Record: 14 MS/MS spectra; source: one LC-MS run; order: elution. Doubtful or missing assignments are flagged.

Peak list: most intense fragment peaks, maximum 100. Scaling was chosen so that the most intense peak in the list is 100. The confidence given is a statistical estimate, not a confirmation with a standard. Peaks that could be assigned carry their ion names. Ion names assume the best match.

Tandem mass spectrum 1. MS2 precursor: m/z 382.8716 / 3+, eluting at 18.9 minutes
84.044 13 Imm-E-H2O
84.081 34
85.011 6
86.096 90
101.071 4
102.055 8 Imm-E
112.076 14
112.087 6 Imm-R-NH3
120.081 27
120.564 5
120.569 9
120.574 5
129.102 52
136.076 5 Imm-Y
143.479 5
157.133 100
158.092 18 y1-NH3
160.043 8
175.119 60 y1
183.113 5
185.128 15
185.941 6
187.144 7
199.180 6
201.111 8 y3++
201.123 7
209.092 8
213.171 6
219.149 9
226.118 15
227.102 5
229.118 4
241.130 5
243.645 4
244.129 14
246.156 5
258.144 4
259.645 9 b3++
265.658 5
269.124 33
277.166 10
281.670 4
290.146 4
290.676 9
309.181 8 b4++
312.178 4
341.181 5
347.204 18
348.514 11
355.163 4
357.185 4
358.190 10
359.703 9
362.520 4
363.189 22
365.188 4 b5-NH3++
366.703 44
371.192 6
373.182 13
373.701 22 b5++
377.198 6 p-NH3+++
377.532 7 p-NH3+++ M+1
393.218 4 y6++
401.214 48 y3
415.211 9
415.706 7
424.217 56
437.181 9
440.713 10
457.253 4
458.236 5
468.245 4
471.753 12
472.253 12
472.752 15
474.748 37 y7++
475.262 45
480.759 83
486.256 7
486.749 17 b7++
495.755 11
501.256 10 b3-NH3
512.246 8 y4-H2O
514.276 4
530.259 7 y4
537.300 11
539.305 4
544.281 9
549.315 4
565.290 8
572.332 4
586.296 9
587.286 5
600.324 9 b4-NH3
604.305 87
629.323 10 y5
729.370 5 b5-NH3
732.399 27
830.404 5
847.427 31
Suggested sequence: (+42.01)-RYRVEPER
Confidence in the match: 80%

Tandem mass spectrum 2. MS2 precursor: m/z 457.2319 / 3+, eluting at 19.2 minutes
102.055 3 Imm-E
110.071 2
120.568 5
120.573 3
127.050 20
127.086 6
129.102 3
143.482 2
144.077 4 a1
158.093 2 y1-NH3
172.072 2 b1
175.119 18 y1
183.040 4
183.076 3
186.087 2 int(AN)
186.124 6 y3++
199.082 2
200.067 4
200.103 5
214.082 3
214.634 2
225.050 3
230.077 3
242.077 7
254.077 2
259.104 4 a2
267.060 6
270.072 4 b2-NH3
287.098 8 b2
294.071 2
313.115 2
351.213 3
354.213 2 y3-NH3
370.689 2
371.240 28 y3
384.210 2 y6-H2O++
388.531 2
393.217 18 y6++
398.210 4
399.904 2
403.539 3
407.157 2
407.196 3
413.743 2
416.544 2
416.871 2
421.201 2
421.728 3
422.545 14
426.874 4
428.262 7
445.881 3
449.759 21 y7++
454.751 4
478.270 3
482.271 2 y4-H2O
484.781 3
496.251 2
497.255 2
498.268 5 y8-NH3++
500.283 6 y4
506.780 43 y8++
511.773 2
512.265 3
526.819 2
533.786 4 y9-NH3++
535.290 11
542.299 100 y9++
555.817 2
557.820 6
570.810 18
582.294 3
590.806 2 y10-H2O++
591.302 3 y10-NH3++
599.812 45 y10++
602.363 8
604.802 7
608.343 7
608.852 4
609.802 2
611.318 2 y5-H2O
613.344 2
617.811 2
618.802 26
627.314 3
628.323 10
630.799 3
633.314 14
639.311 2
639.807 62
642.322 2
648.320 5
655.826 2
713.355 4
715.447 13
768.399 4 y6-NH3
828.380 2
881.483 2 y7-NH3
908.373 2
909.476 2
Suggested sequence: (+57.02)-NDANIREEPVR
Confidence in the match: 70%
Competing matches: ND(+57.02)ANIREEPVR, probability 5%

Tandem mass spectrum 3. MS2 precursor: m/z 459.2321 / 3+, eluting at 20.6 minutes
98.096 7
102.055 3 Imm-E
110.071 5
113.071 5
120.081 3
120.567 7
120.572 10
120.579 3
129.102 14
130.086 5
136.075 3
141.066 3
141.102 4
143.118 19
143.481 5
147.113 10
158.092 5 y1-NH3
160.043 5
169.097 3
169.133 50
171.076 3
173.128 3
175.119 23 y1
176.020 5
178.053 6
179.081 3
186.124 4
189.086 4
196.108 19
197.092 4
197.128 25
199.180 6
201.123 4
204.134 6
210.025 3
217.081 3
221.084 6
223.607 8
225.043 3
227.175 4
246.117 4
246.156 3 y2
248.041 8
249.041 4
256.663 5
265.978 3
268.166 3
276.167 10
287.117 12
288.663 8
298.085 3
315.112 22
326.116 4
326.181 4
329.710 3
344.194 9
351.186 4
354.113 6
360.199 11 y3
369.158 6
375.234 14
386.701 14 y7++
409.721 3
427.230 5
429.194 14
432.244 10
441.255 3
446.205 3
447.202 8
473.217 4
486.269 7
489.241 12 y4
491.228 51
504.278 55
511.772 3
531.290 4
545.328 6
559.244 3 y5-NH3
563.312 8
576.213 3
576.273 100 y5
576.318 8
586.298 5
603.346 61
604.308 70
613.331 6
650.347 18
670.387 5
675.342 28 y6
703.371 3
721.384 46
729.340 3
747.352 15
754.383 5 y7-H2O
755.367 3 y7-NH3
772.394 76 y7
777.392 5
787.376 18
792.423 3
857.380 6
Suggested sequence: K(+114.03)TM(+15.99)IPVSENAR
Confidence in the match: 30%

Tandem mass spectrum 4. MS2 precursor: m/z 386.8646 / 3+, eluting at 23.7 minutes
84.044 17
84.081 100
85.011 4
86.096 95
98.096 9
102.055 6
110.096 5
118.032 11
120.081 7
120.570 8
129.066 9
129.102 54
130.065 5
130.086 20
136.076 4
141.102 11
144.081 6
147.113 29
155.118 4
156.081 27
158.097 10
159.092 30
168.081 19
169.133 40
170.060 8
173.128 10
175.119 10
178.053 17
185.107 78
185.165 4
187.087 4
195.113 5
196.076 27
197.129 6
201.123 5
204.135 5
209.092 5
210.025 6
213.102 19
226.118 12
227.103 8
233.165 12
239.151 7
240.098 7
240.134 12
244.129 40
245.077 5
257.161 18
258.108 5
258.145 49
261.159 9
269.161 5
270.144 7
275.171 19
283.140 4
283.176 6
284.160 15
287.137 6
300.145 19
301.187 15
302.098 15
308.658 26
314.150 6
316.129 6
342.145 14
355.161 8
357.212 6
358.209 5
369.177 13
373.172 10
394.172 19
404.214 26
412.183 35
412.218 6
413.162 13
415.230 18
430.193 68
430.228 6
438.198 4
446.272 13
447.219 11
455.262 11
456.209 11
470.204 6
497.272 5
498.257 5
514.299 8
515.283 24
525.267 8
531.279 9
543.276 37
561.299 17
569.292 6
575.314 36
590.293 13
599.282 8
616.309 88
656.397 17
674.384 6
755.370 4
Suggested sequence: not identified

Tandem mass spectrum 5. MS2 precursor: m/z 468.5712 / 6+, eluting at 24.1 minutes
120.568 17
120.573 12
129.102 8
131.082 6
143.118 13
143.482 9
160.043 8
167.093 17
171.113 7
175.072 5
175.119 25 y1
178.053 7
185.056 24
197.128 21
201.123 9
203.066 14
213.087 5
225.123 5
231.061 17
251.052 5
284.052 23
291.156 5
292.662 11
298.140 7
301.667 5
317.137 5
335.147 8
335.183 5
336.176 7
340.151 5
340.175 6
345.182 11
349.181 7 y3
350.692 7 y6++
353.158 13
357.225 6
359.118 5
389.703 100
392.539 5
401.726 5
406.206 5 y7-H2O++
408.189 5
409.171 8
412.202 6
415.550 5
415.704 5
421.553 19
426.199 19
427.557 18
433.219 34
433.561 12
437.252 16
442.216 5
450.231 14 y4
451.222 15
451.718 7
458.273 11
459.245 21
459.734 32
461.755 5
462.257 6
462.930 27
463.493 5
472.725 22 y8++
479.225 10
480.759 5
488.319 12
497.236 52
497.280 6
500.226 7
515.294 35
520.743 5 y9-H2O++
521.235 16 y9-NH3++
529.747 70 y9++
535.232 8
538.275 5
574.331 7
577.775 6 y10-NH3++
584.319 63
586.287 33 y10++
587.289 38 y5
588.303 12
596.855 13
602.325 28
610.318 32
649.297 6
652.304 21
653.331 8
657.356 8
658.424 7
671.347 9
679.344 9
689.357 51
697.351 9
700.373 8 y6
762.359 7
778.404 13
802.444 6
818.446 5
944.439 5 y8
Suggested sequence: VVESIRTVFQ(+0.98)SRDDINDEIHTSSR selected as M+2
Confidence in the match: 45%
Competing matches: VVESIRTVFQSRDDIN(+0.98)DEIHTSSR selected as M+2, probability 25%; VVESIRTVFQSRDDINDEIHTSSR selected as M+3, probability 20%
Species: Caenorhabditis elegans

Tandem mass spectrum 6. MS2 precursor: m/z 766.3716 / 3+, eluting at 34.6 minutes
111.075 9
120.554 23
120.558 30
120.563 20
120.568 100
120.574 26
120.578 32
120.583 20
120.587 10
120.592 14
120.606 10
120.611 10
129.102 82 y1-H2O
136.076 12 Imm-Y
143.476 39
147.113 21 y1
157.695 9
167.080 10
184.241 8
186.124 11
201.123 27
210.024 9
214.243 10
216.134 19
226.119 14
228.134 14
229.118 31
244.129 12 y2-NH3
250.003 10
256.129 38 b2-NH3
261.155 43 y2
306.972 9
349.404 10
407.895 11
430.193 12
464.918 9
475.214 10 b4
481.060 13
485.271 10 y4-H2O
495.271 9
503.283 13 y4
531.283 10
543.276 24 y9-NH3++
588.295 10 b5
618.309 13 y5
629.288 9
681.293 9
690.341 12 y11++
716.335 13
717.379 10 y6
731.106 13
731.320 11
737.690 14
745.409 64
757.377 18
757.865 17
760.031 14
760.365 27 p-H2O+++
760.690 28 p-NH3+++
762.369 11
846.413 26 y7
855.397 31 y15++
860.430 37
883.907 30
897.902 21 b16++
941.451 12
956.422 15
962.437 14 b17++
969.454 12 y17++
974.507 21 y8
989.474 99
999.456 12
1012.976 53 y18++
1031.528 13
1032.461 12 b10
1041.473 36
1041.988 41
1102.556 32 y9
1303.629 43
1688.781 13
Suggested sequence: SK(+57.02)SDIGSADNYQKEVDEINK
Confidence in the match: 40%
Competing matches: SKSDIGSAD(+57.02)NYQKEVDEINK, probability 15%; (+57.02)-SKSDIGSADNYQKEVDEINK, probability 10%; SKSD(+57.02)IGSADNYQKEVDEINK, probability 10%

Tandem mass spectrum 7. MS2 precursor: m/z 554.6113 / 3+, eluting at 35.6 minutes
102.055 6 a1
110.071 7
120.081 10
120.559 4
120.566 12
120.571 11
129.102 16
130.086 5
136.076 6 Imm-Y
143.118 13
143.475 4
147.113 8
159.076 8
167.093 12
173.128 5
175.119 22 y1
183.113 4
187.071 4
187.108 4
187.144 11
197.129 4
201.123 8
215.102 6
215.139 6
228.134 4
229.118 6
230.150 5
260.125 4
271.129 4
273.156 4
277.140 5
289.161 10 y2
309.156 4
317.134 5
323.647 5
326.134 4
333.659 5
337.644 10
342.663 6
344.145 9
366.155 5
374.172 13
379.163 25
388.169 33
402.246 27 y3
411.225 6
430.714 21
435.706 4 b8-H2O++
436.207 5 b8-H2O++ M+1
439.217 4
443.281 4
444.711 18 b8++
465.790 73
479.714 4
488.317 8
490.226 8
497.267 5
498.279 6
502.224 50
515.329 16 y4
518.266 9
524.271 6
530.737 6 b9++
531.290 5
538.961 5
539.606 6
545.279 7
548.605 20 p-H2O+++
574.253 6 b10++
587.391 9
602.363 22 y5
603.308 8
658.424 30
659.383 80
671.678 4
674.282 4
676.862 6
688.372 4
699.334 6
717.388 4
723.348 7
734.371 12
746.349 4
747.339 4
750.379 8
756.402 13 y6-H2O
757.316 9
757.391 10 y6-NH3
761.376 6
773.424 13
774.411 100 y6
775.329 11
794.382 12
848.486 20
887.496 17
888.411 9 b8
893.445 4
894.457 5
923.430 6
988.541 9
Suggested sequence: EAPYDPSKD(+57.02)SILNR
Confidence in the match: 30%

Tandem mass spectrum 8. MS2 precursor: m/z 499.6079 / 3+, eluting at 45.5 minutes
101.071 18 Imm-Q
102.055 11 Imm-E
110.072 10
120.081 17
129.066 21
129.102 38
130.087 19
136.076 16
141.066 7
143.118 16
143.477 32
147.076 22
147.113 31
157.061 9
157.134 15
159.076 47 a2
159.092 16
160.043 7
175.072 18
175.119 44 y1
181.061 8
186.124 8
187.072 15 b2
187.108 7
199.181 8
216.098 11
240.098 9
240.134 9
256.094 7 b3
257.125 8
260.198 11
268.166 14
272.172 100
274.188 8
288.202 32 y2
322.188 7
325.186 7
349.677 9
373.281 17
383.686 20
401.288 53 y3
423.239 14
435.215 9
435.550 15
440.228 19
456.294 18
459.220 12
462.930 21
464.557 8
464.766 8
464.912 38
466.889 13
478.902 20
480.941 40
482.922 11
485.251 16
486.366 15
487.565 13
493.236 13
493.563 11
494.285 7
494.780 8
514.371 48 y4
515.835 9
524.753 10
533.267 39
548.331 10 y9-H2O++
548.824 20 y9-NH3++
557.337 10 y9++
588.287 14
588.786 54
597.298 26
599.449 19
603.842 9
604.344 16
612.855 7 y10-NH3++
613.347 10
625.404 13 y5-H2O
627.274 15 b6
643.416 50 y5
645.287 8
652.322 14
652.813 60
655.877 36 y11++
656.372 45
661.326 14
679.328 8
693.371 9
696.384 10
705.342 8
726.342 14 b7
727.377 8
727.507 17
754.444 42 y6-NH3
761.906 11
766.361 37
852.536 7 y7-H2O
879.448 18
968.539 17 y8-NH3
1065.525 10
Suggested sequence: DAS(-18.01)QKDVQELLLR
Confidence in the match: 40%
Competing matches: DASQKD(-18.01)VQELLLR, probability 35%

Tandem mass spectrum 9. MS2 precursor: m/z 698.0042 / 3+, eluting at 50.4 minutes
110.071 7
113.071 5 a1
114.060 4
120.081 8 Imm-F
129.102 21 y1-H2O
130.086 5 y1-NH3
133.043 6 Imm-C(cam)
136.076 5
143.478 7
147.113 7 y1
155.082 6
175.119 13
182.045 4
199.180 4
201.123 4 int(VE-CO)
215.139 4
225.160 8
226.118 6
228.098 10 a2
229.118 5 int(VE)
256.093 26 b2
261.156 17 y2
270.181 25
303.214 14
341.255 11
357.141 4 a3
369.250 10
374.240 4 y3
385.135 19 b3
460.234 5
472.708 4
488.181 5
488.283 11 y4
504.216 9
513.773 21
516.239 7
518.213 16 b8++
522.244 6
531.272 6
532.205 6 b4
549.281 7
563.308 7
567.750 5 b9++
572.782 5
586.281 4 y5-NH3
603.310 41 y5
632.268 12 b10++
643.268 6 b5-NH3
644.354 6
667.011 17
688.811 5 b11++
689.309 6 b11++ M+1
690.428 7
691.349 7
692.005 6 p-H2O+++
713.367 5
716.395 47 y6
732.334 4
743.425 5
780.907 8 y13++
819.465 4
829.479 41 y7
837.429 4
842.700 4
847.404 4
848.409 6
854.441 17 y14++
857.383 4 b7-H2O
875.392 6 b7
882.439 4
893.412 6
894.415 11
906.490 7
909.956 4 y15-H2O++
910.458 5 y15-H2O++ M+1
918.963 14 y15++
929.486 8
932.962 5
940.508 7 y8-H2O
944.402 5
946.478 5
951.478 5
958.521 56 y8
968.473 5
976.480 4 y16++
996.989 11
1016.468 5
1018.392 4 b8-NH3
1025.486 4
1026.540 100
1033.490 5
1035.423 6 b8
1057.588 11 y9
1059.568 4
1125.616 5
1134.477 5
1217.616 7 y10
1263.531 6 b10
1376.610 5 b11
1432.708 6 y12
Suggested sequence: (+26.02)-NDEFKSQC(+57.02)VELIDNINK
Confidence in the match: 70%

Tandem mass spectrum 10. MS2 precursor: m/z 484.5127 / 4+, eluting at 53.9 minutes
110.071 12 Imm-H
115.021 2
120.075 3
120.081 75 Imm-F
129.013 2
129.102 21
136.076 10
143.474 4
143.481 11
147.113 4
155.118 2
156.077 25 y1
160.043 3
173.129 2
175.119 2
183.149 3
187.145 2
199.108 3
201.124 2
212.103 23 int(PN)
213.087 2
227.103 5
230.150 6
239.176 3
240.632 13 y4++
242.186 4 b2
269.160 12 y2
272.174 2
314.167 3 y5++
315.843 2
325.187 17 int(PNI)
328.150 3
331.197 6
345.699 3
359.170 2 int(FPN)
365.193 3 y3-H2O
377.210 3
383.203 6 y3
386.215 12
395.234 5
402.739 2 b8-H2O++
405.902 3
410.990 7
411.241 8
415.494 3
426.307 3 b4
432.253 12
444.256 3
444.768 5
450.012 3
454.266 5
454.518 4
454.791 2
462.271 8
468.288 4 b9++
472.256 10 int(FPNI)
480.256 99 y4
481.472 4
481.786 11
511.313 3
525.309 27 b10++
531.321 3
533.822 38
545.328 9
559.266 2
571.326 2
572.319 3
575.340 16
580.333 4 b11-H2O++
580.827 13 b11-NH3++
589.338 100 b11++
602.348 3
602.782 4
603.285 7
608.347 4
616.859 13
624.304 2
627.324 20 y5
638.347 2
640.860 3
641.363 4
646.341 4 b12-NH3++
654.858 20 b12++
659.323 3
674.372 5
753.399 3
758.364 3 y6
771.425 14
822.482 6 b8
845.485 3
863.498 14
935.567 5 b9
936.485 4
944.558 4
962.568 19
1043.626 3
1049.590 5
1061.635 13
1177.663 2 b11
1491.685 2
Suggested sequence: KLALTASHINQMFPNIH
Confidence in the match: 99%
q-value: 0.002 | Species: Caenorhabditis elegans

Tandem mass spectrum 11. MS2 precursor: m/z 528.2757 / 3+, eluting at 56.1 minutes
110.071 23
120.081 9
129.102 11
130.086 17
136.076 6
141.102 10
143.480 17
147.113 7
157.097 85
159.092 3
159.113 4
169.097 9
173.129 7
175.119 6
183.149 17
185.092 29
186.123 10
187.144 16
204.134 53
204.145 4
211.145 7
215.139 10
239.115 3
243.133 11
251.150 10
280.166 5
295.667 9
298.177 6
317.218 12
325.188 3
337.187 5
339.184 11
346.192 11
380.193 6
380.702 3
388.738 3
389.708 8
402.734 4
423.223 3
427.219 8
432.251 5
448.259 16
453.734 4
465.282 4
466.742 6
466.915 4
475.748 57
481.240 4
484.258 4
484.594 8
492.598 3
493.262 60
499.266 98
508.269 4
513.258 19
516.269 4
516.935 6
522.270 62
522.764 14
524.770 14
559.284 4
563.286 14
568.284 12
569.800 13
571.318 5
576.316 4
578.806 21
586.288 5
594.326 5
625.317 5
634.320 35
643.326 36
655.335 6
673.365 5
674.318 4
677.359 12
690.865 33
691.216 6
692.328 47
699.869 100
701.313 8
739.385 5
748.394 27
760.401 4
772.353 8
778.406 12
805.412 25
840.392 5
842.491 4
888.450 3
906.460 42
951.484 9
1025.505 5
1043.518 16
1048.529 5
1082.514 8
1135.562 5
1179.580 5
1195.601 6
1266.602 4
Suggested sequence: unassigned

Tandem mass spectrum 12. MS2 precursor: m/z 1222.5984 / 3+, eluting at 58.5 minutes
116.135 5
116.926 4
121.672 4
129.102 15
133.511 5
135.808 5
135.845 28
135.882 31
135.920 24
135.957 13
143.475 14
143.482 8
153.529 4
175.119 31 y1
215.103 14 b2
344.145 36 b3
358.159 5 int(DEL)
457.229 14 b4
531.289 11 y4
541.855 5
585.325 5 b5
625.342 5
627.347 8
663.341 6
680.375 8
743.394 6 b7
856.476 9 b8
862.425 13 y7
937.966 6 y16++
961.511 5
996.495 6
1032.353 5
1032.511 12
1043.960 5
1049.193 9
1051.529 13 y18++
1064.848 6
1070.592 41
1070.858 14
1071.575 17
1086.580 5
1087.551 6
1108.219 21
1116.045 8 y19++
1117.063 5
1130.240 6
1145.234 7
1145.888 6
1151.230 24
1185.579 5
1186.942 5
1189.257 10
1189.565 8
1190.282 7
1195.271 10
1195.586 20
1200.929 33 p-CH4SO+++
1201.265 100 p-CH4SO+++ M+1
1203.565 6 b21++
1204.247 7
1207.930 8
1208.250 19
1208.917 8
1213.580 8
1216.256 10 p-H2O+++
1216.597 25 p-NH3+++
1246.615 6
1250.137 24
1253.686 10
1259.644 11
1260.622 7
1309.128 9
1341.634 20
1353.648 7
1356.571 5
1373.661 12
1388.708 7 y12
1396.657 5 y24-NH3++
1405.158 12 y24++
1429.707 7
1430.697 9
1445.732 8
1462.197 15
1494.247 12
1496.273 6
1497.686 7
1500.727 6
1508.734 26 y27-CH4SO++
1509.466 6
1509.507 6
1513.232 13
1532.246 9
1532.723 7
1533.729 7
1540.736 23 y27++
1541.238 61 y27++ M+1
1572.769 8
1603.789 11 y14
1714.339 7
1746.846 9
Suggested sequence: VDELKGTLQTM(+15.99)MAENIRDNTELNAVTTELQDR selected as M+1
Confidence in the match: 55%
Competing matches: VDELKGTLQTMM(+15.99)AENIRDNTELNAVTTELQDR selected as M+1, probability 40%
Species: Caenorhabditis elegans

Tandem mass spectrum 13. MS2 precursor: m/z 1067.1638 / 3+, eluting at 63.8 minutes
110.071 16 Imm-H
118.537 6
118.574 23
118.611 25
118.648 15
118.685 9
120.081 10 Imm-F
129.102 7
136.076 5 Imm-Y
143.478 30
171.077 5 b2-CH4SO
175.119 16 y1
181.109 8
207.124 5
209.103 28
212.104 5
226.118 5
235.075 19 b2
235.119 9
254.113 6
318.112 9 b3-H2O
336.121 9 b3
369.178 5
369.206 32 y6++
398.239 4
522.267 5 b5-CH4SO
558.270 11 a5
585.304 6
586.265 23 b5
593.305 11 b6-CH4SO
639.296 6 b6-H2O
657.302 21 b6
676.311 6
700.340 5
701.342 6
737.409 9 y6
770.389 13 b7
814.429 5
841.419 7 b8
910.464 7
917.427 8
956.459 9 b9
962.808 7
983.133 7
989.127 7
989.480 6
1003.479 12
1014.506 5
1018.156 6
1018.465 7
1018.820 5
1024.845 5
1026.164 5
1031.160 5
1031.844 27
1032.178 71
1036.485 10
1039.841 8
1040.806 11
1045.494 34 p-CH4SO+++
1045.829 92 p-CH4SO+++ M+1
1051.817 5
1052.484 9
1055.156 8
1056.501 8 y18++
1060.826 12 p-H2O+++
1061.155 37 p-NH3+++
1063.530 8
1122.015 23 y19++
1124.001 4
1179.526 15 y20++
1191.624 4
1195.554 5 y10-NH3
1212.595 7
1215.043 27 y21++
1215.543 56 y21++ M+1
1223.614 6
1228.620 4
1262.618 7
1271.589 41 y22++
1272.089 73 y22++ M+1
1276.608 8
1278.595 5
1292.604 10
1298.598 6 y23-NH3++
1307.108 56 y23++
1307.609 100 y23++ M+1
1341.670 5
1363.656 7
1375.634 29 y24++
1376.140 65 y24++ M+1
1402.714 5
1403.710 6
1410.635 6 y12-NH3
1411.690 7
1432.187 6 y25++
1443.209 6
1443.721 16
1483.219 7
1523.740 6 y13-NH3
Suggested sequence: M(+15.99)STLHALADMFSSSYLSQSLC(+57.02)DTFASRR selected as M+1
Confidence in the match: 90%
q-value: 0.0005 | Species: Caenorhabditis elegans

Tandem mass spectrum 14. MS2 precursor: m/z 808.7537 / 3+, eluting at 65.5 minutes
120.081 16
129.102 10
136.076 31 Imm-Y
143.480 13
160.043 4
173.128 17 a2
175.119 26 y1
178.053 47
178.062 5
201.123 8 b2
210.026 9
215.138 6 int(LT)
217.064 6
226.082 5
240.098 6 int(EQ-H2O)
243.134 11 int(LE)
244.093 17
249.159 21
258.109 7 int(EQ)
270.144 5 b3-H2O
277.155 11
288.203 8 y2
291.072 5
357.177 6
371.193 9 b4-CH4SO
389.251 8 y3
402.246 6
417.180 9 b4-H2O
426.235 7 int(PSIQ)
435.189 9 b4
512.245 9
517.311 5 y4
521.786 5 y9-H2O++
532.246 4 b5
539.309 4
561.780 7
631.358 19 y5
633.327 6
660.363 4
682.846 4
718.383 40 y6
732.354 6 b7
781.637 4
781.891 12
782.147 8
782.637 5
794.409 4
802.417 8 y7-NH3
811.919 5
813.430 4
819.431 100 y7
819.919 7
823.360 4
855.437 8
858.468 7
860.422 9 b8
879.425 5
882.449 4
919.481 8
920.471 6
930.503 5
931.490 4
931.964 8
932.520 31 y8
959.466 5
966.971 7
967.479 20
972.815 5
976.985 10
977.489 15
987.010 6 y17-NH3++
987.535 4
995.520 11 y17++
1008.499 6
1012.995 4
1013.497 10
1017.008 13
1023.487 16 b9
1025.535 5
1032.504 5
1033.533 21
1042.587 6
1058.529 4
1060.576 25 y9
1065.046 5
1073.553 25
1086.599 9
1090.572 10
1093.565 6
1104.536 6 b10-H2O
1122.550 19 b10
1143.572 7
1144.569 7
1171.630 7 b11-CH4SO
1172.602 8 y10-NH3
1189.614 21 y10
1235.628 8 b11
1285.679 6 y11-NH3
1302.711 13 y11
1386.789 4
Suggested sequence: SLSM(+15.99)PSIQYVLEQLTSNQTLR
Confidence in the match: 99%
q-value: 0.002 | Species: Caenorhabditis elegans

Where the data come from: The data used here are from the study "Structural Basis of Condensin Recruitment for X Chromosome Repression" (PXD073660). Source species: Caenorhabditis elegans. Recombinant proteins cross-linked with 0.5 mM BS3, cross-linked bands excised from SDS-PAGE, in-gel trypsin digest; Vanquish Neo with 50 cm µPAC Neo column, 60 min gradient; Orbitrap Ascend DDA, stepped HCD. Conditions of this sample: treatment: BS3 cross-linking; dose: 0.5 mM BS3; extract: in-gel trypsin digest of cross-linked bands. The digestion used trypsin. Data were collected on Orbitrap Ascend.